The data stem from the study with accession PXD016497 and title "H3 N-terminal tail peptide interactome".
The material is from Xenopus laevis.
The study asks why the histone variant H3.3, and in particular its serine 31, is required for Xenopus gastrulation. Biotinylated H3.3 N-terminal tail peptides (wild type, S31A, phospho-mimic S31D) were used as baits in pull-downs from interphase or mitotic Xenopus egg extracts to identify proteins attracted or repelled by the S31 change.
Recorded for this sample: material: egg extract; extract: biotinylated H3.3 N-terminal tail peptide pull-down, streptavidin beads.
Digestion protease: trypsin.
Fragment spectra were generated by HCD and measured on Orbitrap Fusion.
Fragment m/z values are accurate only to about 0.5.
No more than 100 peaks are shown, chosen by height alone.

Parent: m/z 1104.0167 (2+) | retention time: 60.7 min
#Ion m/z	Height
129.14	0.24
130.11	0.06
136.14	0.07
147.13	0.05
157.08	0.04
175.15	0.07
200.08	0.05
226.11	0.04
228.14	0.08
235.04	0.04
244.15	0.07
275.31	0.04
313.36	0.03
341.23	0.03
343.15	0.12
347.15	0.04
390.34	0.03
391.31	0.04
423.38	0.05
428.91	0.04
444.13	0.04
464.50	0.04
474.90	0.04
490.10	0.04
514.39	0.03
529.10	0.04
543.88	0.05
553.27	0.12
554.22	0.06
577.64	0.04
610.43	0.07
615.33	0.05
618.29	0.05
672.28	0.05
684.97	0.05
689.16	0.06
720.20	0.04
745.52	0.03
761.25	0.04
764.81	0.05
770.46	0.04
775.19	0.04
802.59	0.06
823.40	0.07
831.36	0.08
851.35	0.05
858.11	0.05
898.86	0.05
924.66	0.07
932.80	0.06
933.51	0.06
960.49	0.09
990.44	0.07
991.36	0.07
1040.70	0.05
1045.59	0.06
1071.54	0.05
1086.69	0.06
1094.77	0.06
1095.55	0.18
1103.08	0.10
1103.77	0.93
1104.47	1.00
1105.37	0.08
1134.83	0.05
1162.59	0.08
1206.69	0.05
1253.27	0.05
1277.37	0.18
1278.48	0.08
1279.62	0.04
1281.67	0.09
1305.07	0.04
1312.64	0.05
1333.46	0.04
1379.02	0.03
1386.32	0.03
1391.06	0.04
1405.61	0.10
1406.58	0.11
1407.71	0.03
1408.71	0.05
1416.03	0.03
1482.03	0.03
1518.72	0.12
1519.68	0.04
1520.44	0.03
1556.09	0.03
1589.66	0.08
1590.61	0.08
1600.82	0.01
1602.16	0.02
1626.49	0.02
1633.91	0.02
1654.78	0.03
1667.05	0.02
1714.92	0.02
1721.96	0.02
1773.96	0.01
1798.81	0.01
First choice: NLDFQALKDTTEYDGGYTR
Conf.: very high
Could also be: none in contention
Modified residues: none; Formula: C96H143N25O35; Precursor error: +0.5 ppm; Share of listed intensity explained: 25%; Cleavages seen: 13 of 18; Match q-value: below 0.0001; Protein match: Ubiquitin-protein ligase E3A (XELAEV_18013011mg, A0A974DNL3); Position in protein: 797-815; Organism: Xenopus laevis; Order taken from the database: N1-L2, G15-T18
Ion assignments: {"136.14": "imm. Y", "157.08": "y1-H2O+", "175.15": "y1+", "200.08": "a2+", "228.14": "b2+", "343.15": "b3+", "490.10": "b4+", "553.27": "y5+", "554.22": "y5+ isotope", "618.29": "b5+", "672.28": "b6-NH3+", "770.46": "b13++", "831.36": "y7+", "960.49": "y8+", "990.44": "y17++", "1045.59": "b9+", "1162.59": "y10+", "1277.37": "y11+", "1278.48": "y11+ isotope", "1405.61": "y12+", "1518.72": "y13+", "1519.68": "y13+ isotope", "1589.66": "y14+", "1590.61": "y14+ isotope", "1654.78": "b14+"}